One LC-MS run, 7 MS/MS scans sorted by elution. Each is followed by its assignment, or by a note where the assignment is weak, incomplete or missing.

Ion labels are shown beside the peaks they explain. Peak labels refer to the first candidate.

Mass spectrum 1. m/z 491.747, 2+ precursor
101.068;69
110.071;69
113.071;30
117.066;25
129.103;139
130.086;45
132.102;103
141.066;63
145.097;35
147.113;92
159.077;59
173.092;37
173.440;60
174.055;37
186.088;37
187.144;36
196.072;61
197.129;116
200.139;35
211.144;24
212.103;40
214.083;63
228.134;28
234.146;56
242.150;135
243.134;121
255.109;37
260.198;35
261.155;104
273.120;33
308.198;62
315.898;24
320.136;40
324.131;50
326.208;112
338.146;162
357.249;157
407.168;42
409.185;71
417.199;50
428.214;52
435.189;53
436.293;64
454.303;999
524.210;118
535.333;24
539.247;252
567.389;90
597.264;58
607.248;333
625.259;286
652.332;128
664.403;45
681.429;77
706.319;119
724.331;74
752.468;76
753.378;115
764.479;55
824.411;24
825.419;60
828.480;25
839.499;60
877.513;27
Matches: no reliable match
Seems to contain ions of: GSSANIPPLK (2+), giving y1 (147.113); y2 (260.198); y3 (357.249); y4 (454.303); y5 (567.389); y6 (681.429); y7 (752.468); y8 (839.499)

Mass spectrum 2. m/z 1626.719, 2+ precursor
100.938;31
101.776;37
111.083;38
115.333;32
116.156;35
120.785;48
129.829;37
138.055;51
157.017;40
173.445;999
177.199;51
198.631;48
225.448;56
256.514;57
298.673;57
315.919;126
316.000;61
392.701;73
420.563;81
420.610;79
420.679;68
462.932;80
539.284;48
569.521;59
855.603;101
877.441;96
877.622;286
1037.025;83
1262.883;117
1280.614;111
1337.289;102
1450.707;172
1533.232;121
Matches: not identified

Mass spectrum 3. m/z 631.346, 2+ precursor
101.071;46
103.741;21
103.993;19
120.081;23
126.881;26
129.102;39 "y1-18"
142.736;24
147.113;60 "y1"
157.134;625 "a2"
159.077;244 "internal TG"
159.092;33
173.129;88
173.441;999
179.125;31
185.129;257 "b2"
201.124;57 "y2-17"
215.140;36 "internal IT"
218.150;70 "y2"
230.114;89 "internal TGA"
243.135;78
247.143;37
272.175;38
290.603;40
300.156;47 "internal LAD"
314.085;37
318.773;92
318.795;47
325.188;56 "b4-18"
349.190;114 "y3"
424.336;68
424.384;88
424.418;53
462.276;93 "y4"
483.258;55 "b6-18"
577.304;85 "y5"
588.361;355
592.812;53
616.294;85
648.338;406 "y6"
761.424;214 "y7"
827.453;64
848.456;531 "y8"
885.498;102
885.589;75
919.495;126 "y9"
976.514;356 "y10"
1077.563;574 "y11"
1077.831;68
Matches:
  AITGASLADIMAK (0.99)
PTMs: none
Explained intensity: 61%
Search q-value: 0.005
From protein: Large ribosomal subunit protein eL24 (RPL24, P83731)

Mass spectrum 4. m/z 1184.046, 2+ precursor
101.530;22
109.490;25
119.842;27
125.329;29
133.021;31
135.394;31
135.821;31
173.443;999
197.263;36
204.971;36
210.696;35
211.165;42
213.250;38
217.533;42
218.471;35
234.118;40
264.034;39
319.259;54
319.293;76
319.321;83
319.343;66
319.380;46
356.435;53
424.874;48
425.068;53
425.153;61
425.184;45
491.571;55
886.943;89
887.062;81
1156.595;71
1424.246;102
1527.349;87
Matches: not identified

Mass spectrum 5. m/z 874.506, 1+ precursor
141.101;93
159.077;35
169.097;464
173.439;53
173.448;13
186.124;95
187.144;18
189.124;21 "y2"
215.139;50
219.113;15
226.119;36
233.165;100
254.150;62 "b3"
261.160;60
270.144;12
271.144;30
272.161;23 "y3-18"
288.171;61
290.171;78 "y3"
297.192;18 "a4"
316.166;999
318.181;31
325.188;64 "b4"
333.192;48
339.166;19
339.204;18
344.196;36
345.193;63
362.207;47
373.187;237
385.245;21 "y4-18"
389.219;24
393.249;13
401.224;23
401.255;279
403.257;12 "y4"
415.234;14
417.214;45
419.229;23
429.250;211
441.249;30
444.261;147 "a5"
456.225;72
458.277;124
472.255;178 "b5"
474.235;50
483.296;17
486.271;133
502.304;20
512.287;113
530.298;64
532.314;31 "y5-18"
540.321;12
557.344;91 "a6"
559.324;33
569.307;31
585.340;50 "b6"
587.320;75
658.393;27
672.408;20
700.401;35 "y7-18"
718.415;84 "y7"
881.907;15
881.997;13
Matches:
  GVPAFITGL (0.90)
PTMs: none
Explained intensity: 18%
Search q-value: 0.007
From protein: Cadherin EGF LAG seven-pass G-type receptor 2 (CELSR2, Q9HCU4)

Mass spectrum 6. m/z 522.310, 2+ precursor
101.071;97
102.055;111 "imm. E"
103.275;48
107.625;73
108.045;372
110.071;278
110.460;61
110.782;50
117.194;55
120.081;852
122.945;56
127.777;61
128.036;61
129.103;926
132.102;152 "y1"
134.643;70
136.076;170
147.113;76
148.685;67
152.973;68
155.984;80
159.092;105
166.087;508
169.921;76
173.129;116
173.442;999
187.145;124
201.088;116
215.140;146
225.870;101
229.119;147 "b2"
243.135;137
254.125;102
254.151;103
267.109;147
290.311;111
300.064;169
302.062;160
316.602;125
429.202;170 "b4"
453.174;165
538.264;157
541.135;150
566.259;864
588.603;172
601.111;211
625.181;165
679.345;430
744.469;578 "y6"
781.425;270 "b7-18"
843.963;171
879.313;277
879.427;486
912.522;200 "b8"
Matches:
  VEAERLTLL (0.30)

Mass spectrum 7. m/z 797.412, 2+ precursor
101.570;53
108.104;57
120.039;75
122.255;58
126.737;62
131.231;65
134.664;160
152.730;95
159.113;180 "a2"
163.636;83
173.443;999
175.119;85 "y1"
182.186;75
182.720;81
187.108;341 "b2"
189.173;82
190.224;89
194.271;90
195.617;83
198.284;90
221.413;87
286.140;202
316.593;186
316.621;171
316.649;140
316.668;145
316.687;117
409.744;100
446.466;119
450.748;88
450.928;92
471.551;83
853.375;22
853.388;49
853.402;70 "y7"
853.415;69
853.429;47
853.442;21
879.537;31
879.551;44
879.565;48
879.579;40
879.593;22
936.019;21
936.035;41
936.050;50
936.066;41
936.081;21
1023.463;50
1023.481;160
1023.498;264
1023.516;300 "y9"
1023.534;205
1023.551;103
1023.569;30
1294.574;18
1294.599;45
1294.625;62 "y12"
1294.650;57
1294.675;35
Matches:
  SVLGDVGITEVFSDR (0.70)

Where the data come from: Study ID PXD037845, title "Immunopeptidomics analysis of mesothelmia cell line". Organism of origin: Homo sapiens. HLA class I immunopeptidome of a patient-derived epithelioid mesothelioma cell line, explored to find candidate tumor antigens (cancer testis antigens, endogenous retrovirus-derived and modified peptides) for vaccines. HLA-I peptides were immunoprecipitated from one cell line and fractionated into 10 pooled RP-HPLC fractions, each analysed by LC-MS/MS. Which protease was used? None; the peptides were measured undigested. Acquired on Orbitrap Fusion.